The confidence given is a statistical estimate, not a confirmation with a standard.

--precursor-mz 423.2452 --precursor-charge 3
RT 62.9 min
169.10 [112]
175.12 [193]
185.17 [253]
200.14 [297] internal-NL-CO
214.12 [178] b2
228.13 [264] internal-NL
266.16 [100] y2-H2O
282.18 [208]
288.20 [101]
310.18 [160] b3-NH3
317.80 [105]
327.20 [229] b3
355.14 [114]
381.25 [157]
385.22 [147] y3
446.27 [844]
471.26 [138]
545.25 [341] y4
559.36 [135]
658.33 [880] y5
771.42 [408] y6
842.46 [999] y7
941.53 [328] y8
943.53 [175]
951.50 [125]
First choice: VNLVAILC[+57.0215]THK (near certain)
Error: +1.5 ppm | Share of listed intensity explained: 62% | Cleavages seen: 7 of 10 | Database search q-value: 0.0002 | Residues whose order the peaks leave open: V1-N2, T9-K11

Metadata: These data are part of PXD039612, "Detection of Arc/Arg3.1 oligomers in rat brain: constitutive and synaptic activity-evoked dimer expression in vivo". Sample organism: Rattus norvegicus. Cleaved with trypsin. Instrument: Orbitrap Exploris 480, HCD.